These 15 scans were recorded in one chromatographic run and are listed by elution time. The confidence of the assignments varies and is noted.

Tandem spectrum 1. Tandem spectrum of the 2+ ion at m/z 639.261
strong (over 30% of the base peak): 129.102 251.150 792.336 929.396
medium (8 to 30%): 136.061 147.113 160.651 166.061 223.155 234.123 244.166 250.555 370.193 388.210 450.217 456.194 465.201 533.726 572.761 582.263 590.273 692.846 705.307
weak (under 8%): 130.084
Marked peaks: y(1) +K = 147.11, y(4) +TSD = 450.22, b(2) +LH = 251.15, b(3) +H = 388.21, y(1)-H2O = 129.10, y(1)-NH3 = 130.08, y(7)-H3PO4 = 705.31, y(8)-H3PO4 = 792.34, y(9)-H3PO4 = 929.40, y(9)-H3PO4^2+ = 465.20, y(10)-H3PO4^2+ = 533.73, b(3)-H2O = 370.19, a(2) = 223.16, parent-H3PO4^2+ = 590.27
Possible peptides: {"LHHSAS[+79.9663]DTSDK": "75%", "LHHS[+79.9663]ASDTSDK": "15%"}
Positional isomers that this scan does not fully resolve.

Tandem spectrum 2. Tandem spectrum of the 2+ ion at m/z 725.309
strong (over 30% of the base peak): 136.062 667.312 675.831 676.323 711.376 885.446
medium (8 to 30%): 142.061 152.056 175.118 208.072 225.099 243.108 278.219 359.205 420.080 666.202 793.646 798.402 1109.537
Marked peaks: y(1) +R = 175.12, y(3) +PS = 359.21, b(2) +NQ = 243.11, y(7)-H3PO4 = 711.38, y(8)-H3PO4 = 798.40, y(9)-H3PO4 = 885.45, y(11)-H3PO4 = 1109.54, b(2)-H2O = 225.10, parent-H3PO4^2+ = 676.32
Possible peptides: {"NQSHSSPSVS[+79.9663]PSR": "70%", "NQSHSSPS[+79.9663]VSPSR": "20%"}
Positional isomers that this scan does not fully resolve.

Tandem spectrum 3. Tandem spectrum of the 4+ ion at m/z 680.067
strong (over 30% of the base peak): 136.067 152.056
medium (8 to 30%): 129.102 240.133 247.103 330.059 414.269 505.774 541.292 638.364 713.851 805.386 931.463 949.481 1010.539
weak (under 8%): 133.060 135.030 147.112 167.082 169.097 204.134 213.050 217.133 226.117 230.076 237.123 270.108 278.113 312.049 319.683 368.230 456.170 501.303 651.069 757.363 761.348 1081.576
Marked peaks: y(1) +K = 147.11, y(2) +G = 204.13, y(4) +PL = 414.27, y(5) +S = 501.30, y(6) +H = 638.36, y(6)^2+ = 319.68, y(9) +PFQ = 1010.54, y(9)^2+ = 505.77, y(10) +A = 1081.58, y(10)^2+ = 541.29, y(13)^2+ +TED = 713.85, y(14)^2+ +S = 757.36, y(1)-H2O = 129.10, b(2)-H2O = 240.13, b(3)-H2O = 368.23, int. GDG = 230.08, int. PGD = 270.11, int. PGDGE = 456.17
Possible peptides: {"EKKPGDGEVS[+79.9663]PSTEDAPFQHSPLGK": "85%", "EKKPGDGEVSPS[+79.9663]TEDAPFQHSPLGK": "5%"}
Positional isomers that this scan does not fully resolve.

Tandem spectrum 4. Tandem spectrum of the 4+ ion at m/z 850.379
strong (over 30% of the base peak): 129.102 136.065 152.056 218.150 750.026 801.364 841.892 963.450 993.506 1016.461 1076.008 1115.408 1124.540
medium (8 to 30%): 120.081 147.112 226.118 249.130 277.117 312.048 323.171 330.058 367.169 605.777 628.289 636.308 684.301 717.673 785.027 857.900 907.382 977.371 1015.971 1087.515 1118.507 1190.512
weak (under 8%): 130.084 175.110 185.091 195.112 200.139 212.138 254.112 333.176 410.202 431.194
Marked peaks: y(1) +K = 147.11, y(2) +A = 218.15, y(3) +D = 333.18, y(6) +GMY = 684.30, y(9) +PVL = 993.51, y(15)^2+ = 841.89, y(18)^2+ +SGV = 963.45, y(20)^2+ +PQ = 1076.01, y(20)^3+ = 717.67, y(21)^2+ +P = 1124.54, y(21)^3+ = 750.03, b(3) +TQH = 367.17, b(8) = 977.37, y(1)-H2O = 129.10, y(1)-NH3 = 130.08, y(2)-H2O = 200.14, b(6)-H3PO4 = 636.31, int. SP = 185.09, int. PP = 195.11, int. PQ = 226.12, int. PPQ = 323.17, int. SPPQ = 410.20
Possible peptides: {"TQHSS[+79.9663]LDQSSPPQSGVSTSYNHPVLGMYDAK": "40%", "TQHS[+79.9663]SLDQSSPPQSGVSTSYNHPVLGMYDAK": "35%", "TQHSSLDQSS[+79.9663]PPQSGVSTSYNHPVLGMYDAK": "5%"}
Positional isomers that this scan does not fully resolve.

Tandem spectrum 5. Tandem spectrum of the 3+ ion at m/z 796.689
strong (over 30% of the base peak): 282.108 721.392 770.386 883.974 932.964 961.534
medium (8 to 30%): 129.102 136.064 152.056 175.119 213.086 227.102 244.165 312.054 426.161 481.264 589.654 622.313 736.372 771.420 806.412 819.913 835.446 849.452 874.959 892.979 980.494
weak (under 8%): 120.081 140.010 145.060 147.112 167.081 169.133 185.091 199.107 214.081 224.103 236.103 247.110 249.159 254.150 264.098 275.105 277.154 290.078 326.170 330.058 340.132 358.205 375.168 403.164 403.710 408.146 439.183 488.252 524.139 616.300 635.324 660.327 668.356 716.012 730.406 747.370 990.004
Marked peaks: y(1) +R = 175.12, y(5) = 668.36, y(8) +PPV = 961.53, y(8)^2+ = 481.26, y(13)^2+ = 770.39, y(14)^2+ +V = 819.91, y(16)^2+ +PE = 932.96, b(2) +SG = 145.06, b(3) +S[+79.9663] = 312.05, b(5) +PD = 524.14, y(5)-NH3^2+ = 326.17, y(13)-H3PO4^2+ = 721.39, y(15)-H3PO4^2+ = 835.45, y(16)-H3PO4^2+ = 883.97, y(18)-H3PO4^2+ = 990.00, b(3)-H3PO4 = 214.08, b(5)-H3PO4 = 426.16, int. PS-H2O = 167.08, int. PS = 185.09, int. PE-CO = 199.11, int. PD = 213.09, int. PE = 227.10, int. PDPE = 439.18
Possible peptides: {"SGS[+79.9663]PDPEVPSRAS[+79.9663]PPVWHAVR": "75%", "SGS[+79.9663]PDPEVPS[+79.9663]RASPPVWHAVR": "10%", "S[+79.9663]GSPDPEVPSRAS[+79.9663]PPVWHAVR": "5%"}
Positional isomers that this scan does not fully resolve.

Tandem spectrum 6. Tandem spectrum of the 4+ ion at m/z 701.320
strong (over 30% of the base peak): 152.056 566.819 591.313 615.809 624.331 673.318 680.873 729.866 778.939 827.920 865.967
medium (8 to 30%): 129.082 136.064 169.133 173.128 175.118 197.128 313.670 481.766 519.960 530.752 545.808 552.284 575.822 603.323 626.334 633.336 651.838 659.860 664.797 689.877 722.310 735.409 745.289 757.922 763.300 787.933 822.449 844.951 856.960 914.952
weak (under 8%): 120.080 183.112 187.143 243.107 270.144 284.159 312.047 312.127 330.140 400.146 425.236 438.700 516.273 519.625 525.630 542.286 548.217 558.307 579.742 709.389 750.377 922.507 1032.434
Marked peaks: y(1) +R = 175.12, y(8)^2+ = 579.74, y(10)^2+ +AV = 664.80, y(11)^2+ +D = 722.31, b(6) = 548.22, b(8) +QS = 763.30, y(5)-H3PO4 = 626.33, y(5)-H3PO4^2+ = 313.67, y(8)-H3PO4^2+ = 530.75, y(10)-H3PO4^2+ = 615.81, y(11)-H3PO4^2+ = 673.32, y(12)-H3PO4^2+ = 729.87, y(14)-H3PO4^2+ = 827.92, y(16)-H3PO4^2+ = 914.95, b(8)-H2O = 745.29, b(11)-H2O = 1032.43, int. SPV = 284.16, int. SNQ-H2O = 312.13, int. SNQ = 330.14, int. PVLD = 425.24
Possible peptides: {"AGMSSNQSISSPVLDAVPRT[+79.9663]PS[+79.9663]RER": "90%"}

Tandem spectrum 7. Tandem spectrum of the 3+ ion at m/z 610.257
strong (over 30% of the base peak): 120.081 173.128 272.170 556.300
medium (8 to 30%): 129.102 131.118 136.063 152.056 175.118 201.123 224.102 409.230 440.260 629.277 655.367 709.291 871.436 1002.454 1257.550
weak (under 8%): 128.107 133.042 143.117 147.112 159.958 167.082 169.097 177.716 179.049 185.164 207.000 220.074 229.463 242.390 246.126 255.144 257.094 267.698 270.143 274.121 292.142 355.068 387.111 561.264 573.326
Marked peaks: y(1) +R = 175.12, y(2) +P = 272.17, y(3) +H = 409.23, y(4) +F = 556.30, y(5) +V = 655.37, y(7) +SE = 871.44, b(2) +SI = 201.12, b(5) +LC[+57.0215]S = 561.26, y(2)-NH3 = 255.14, y(4)-NH3^2+ = 270.14, y(11)-H3PO4 = 1257.55, y(11)-H3PO4^2+ = 629.28, y(12)-H3PO4^2+ = 709.29, a(2) = 173.13, int. LC[+57.0215]-CO = 246.13, int. LC[+57.0215] = 274.12, imm F = 120.08, imm C(cam) = 133.04
Possible peptides: {"SILC[+57.0215]SDS[+79.9663]DSEVFHPR": "50%", "SILC[+57.0215]S[+79.9663]DSDSEVFHPR": "50%"}
Positional isomers that this scan does not fully resolve.

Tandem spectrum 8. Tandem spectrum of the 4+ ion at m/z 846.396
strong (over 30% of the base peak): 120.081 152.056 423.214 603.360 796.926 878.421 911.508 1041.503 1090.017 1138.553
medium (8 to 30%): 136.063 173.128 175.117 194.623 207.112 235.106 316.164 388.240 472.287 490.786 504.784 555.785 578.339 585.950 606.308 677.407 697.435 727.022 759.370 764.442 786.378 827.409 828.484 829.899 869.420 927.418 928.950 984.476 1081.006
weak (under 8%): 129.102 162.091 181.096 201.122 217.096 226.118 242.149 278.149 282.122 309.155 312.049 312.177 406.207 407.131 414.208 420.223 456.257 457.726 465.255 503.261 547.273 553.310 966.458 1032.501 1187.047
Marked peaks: y(1) +R = 175.12, y(3) +GR = 388.24, y(3)^2+ = 194.62, y(4) +D = 503.26, y(8)^2+ = 423.21, y(17)^2+ = 927.42, b(2) +FS = 235.11, b(5) +VIR = 603.36, b(7) +PQ = 828.48, y(8)-H2O = 827.41, y(8)-H2O^2+ = 414.21, y(9)-H3PO4^2+ = 457.73, y(11)-H3PO4^2+ = 555.79, y(12)-H3PO4^2+ = 606.31, y(15)-H3PO4^2+ = 786.38, y(16)-H3PO4^2+ = 829.90, y(17)-H3PO4^2+ = 878.42, y(18)-H3PO4^2+ = 928.95, y(20)-H3PO4^2+ = 1041.50, y(21)-H3PO4^2+ = 1090.02, y(22)-H3PO4^2+ = 1138.55, b(2)-H2O = 217.10, b(3)-H2O = 316.16, b(8)-H3PO4 = 911.51, b(8)-H3PO4^2+ = 456.26, b(9)-H3PO4^2+ = 504.78, b(10)-H3PO4^2+ = 553.31, a(2) = 207.11, int. PQ = 226.12, int. PQT[+79.9663] = 407.13, int. PPPQ = 420.22, imm F = 120.08
Possible peptides: {"FSVIRPQT[+79.9663]PPPQTPSSC[+57.0215]LTPVS[+79.9663]PGTSDGRR": "70%", "FSVIRPQT[+79.9663]PPPQTPSSC[+57.0215]LTPVSPGTS[+79.9663]DGRR": "15%", "FSVIRPQT[+79.9663]PPPQTPSSC[+57.0215]LTPVSPGT[+79.9663]SDGRR": "10%"}
Positional isomers that this scan does not fully resolve.

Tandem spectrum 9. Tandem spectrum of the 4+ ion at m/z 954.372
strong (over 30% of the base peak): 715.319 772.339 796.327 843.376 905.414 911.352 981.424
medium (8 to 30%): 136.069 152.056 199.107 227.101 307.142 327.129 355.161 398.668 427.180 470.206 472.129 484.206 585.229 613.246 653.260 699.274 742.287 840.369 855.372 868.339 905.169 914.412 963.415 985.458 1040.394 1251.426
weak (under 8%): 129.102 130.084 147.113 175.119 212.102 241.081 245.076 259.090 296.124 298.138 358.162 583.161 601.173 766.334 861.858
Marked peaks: y(1) +K = 147.11, y(2) +C[+57.0215] = 307.14, y(3) +Y = 470.21, y(4) +D = 585.23, y(5) +N = 699.27, y(6) +P = 796.33, y(6)^2+ = 398.67, y(7) +D = 911.35, y(8) +E = 1040.39, b(9) = 868.34, b(10) +L = 981.42, b(16)^2+ = 861.86, y(1)-H2O = 129.10, y(1)-NH3 = 130.08, b(10)-H2O = 963.42, int. PE-CO = 199.11, int. PN = 212.10, int. PE = 227.10, int. EE-H2O = 241.08, int. DE = 245.08, int. EE = 259.09, int. DPN = 327.13, int. PEQ = 355.16, int. PEQEE = 613.25, int. PEQEEE = 742.29
Possible peptides: {"GSAPHSESDLPEQEEEILGS[+79.9663]DDDEQEDPNDYC[+57.0215]K": "90%"}

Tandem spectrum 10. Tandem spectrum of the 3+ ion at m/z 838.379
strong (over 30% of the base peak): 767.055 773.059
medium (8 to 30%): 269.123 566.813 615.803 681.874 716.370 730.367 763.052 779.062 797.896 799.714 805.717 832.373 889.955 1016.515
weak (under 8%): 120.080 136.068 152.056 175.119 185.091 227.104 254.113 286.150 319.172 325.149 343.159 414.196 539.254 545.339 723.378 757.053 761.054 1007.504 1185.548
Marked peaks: y(1) +R = 175.12, y(3) +GS = 319.17, y(5) +LL = 545.34, y(10)^2+ = 615.80, b(2) +ER = 286.15, y(10)-H3PO4^2+ = 566.81, y(13)-H3PO4^2+ = 716.37, y(14)-H3PO4^2+ = 797.90, y(16)-H3PO4^2+ = 889.96, b(2)-NH3 = 269.12, b(5)-H3PO4 = 539.25, b(7)-H3PO4 = 723.38, b(11)-H3PO4 = 1185.55, parent-H3PO4^3+ = 805.72, parent-H2O^3+ = 832.37, imm F = 120.08
Possible peptides: {"ERPSS[+79.9663]AIYPSDSFRQS[+79.9663]LLGSR": "35%", "ERPSS[+79.9663]AIYPSDS[+79.9663]FRQSLLGSR": "25%", "ERPS[+79.9663]SAIYPSDSFRQS[+79.9663]LLGSR": "15%", "ERPS[+79.9663]SAIYPSDS[+79.9663]FRQSLLGSR": "10%"}
Positional isomers that this scan does not fully resolve.

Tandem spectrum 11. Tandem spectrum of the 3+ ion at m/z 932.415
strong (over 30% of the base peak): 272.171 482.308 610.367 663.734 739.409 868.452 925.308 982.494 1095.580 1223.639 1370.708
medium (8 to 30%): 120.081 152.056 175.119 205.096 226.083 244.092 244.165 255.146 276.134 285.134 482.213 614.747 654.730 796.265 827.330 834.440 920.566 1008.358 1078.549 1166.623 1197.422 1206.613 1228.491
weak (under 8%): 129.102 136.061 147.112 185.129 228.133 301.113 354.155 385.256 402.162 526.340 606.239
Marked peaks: y(1) +R = 175.12, y(2) +P = 272.17, y(3) +L = 385.26, y(4) +P = 482.31, y(5) +Q = 610.37, y(6) +E = 739.41, y(7) +E = 868.45, y(8) +N = 982.49, y(9) +L = 1095.58, y(10) +A = 1166.62, y(11) +G = 1223.64, y(12) +F = 1370.71, b(2) +HF = 285.13, b(6) = 796.27, b(7) +E = 925.31, b(10) +TGN = 1197.42, b(11)^2+ +E = 663.73, y(2)-NH3 = 255.15, y(9)-NH3 = 1078.55, y(11)-NH3 = 1206.61, b(3)-H3PO4 = 354.16, b(4)-H3PO4 = 482.21, b(7)-H3PO4 = 827.33, b(11)-H3PO4 = 1228.49, b(11)-H3PO4^2+ = 614.75, b(11)-H2O^2+ = 654.73, int. AL = 185.13, int. FG = 205.10, int. NE-H2O = 226.08, int. LN = 228.13, int. NE = 244.09, int. FGA = 276.13, int. GNE = 301.11, int. ETGN = 402.16, imm F = 120.08
Possible peptides: {"HFS[+79.9663]QSEETGNEVFGALNEEQPLPR": "60%", "HFSQS[+79.9663]EETGNEVFGALNEEQPLPR": "40%"}
Positional isomers that this scan does not fully resolve.

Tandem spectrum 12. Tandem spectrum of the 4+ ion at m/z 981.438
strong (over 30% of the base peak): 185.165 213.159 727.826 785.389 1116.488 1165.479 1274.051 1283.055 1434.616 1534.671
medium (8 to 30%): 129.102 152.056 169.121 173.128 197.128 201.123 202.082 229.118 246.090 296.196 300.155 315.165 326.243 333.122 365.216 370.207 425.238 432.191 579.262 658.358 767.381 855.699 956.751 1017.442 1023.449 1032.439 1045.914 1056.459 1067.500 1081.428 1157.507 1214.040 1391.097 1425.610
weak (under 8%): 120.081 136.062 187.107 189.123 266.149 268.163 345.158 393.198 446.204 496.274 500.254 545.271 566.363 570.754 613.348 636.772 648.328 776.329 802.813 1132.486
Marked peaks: y(5) = 648.33, y(6) +H = 785.39, y(6)^2+ = 393.20, y(9) +QED = 1157.51, y(9)^2+ = 579.26, y(10)^2+ +D = 636.77, b(2) +VI = 213.16, b(3) +L = 326.24, b(6) +SNM = 658.36, y(1)-H2O = 129.10, y(6)-H2O = 767.38, y(12)-H3PO4^2+ = 727.83, y(19)-H3PO4^2+ = 1132.49, y(22)-H3PO4^2+ = 1283.06, y(24)-H3PO4^2+ = 1391.10, y(25)-H3PO4^2+ = 1434.62, y(27)-H3PO4^2+ = 1534.67, a(2) = 185.17, int. LS-CO = 173.13, int. VS = 187.11, int. LS = 201.12, int. SN = 202.08, int. DI = 229.12, int. NM = 246.09, int. LSN = 315.17, int. SNM = 333.12, int. NMV = 345.16, int. SNMV = 432.19, int. LSNM = 446.20, imm F = 120.08
Possible peptides: {"VILSNMVSISSEPFGHLVDDDDIS[+79.9663]DQEDHRSEEK": "90%"}

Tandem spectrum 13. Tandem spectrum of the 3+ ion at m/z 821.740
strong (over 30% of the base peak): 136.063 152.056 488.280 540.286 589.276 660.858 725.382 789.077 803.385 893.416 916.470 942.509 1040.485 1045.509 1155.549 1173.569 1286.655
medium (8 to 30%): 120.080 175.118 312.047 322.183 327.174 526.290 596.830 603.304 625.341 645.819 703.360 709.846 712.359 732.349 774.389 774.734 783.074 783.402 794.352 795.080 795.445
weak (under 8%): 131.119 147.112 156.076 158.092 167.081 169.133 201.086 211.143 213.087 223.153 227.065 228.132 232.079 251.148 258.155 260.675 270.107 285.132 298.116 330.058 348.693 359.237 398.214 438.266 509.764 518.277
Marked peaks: y(1) +R = 175.12, y(3) +LA = 359.24, y(4) +E = 488.28, y(5) +D = 603.30, y(6) +E = 732.35, y(7) +A = 803.39, y(8) +I = 916.47, y(9) +E = 1045.51, y(10) +Q = 1173.57, y(11) +L = 1286.66, y(12)^2+ +H = 712.36, b(2) +RT = 258.16, b(7) = 794.35, b(8) +V = 893.42, b(9) +F = 1040.49, b(10)^2+ +H = 589.28, b(11)^2+ +L = 645.82, b(12)^2+ +Q = 709.85, y(1)-NH3 = 158.09, y(10)-H2O = 1155.55, y(12)-H2O^2+ = 703.36, b(3)-H3PO4 = 327.17, b(4)-H3PO4 = 398.21, b(6)-H3PO4 = 625.34, b(7)-H3PO4^2+ = 348.69, b(8)-H3PO4 = 795.45, b(9)-H3PO4 = 942.51, b(10)-H3PO4^2+ = 540.29, b(11)-H3PO4^2+ = 596.83, b(12)-H3PO4^2+ = 660.86, b(13)-H3PO4^2+ = 725.38, parent-H3PO4^3+ = 789.08, int. AE = 201.09, int. HL-CO = 223.15, int. QV = 228.13, int. HL = 251.15, int. FH = 285.13, imm F = 120.08
Possible peptides: {"RTS[+79.9663]AQVAVFHLQEIAEDELAR": "90%", "RT[+79.9663]SAQVAVFHLQEIAEDELAR": "5%"}
Positional isomers that this scan does not fully resolve.

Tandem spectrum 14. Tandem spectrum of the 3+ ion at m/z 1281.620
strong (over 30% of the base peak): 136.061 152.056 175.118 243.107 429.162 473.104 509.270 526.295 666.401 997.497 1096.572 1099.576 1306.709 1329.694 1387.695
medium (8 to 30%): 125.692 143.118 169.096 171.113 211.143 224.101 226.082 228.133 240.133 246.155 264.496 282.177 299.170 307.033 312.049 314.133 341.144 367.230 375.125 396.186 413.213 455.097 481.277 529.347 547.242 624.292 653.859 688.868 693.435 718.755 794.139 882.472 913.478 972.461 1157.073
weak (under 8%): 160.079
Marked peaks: y(1) +R = 175.12, y(4) +QLL = 529.35, y(5) +H = 666.40, y(7) +TD = 882.47, y(8) +D = 997.50, y(9) +V = 1096.57, y(11) +PI = 1306.71, y(11)^2+ = 653.86, y(26)^2+ = 1387.70, b(2) +GI = 171.11, b(3) +Q = 299.17, b(4) +N = 413.21, b(5) +I = 526.30, b(4)-NH3 = 396.19, b(5)-NH3 = 509.27, b(6)-NH3 = 624.29, a(2) = 143.12, int. PI = 211.14, int. NI = 228.13, int. QN = 243.11, int. PES = 314.13, int. DPES = 429.16
Possible peptides: {"GIQNIDPESDPYVTPGSVLGGTATS[+79.9663]PIVDTDHQLLR": "50%", "GIQNIDPESDPYVT[+79.9663]PGSVLGGTATSPIVDTDHQLLR": "10%", "GIQNIDPESDPYVTPGSVLGGT[+79.9663]ATSPIVDTDHQLLR": "5%", "GIQNIDPESDPYVTPGSVLGGTAT[+79.9663]SPIVDTDHQLLR": "5%"}
Positional isomers that this scan does not fully resolve.

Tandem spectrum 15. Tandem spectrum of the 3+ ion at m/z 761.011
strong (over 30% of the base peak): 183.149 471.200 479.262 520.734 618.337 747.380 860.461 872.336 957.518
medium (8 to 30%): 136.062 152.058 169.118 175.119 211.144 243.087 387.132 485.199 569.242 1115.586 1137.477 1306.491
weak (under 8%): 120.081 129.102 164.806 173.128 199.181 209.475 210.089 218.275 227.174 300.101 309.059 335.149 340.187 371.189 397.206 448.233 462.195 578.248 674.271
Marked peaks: y(1) +R = 175.12, y(2) +C[+57.0215] = 335.15, y(3) +I = 448.23, y(5) +GL = 618.34, y(6) +E = 747.38, y(7) +L = 860.46, y(8) +P = 957.52, y(8)^2+ = 479.26, y(10) +SA = 1115.59, b(3) +[-17.0265]-QGM = 300.10, b(4) +S = 387.13, b(6) +MR = 674.27, b(8)-H3PO4 = 872.34, b(9)-H3PO4^2+ = 485.20, b(11)-H3PO4^2+ = 578.25, b(12)-H2O = 1306.49, int. PL-CO = 183.15, int. LI-CO = 199.18, int. PL = 211.14, int. LI = 227.17, int. PLE = 340.19, int. PLEG = 397.21
Possible peptides: {"[-17.0265]-QGMSMRES[+79.9663]PVSAPLEGLIC[+57.0215]R": "99%"}

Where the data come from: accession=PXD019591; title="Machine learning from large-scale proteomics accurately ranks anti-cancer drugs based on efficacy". This sample is of Homo sapiens origin. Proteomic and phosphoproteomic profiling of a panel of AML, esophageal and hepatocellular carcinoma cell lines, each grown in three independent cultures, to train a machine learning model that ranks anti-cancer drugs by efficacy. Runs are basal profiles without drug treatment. Sample details: material: cancer cell line. The protein sample was treated with trypsin for digestion. Acquisition instrument: Q Exactive Plus.